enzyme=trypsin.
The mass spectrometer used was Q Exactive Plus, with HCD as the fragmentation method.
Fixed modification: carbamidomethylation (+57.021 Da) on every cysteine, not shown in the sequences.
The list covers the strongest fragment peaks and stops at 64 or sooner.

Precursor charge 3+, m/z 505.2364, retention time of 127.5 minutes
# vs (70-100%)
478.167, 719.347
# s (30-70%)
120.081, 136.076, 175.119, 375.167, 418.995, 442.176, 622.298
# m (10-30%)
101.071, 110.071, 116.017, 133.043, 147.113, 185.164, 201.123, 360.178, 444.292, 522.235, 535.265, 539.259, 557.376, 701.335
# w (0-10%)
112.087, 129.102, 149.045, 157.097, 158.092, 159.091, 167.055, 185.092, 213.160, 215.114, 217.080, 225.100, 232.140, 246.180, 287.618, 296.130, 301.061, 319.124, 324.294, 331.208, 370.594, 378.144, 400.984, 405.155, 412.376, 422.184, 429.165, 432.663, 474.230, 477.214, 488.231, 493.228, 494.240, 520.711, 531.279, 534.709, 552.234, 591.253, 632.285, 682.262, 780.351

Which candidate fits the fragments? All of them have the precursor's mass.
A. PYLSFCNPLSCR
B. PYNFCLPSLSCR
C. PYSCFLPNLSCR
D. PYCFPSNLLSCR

Option B. The number of matched b and y ions is 3 for A, 9 for B, 3 for C and 3 for D.

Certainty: 99%
Identified fragments: 175.119 y1; 422.184 y3; 535.265 y4; 622.298 y5; 719.347 y6; 360.178 y6++; 375.167 b3; 522.235 b4; 682.262 b5; 158.092 y1-NH3; 405.155 y3-NH3; 701.335 y6-H2O; 494.240 a4; 112.087 immonium R-NH3; 120.081 immonium F; 133.043 immonium C(cam); 136.076 immonium Y